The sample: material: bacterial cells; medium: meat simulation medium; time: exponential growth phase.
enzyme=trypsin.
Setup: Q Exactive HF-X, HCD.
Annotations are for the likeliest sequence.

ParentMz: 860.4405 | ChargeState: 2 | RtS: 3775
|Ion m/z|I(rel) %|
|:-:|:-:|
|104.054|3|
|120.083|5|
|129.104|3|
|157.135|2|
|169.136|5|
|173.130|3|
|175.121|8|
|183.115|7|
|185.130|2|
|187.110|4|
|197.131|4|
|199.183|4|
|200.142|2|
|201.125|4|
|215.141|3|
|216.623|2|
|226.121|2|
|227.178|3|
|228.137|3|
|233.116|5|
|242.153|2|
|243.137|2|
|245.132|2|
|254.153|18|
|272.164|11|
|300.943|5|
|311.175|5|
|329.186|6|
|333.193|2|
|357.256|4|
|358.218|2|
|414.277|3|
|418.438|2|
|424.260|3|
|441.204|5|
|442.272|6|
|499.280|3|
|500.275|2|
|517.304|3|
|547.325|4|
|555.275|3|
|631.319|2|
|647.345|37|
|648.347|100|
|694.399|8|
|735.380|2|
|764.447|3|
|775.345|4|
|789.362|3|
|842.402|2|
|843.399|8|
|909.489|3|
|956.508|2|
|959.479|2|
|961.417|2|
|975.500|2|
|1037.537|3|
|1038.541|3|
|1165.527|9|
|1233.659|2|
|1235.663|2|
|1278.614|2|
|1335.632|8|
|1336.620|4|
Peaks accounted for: 233.116 = y(2), 775.345 = y(7), 961.417 = y(8), 1165.527 = y(10), 1278.614 = y(11), 1335.632 = y(12), 201.125 = b(2), 272.164 = b(3), 442.272 = b(5), 183.115 = b(2)-H2O, 254.153 = b(3)-H2O, 424.260 = b(5)-H2O, 735.380 = b(14)-H2O^2+, 173.130 = a(2), 414.277 = a(5), 228.137 = internal GLG, 242.153 = internal ALG, 329.186 = internal SALG, 120.083 = F immonium
Assignment: ISALGLGFWHNFGSVD
Reliability: 99%
Modified residues: none
Chemical formula: C81H114N20O22
Theoretical neutral mass: 1718.8417 Da
Cleavages seen: 8 of 15
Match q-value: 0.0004
Residues the ladder does not order: I1-S2, G7-F8, H10-S14, V15-D16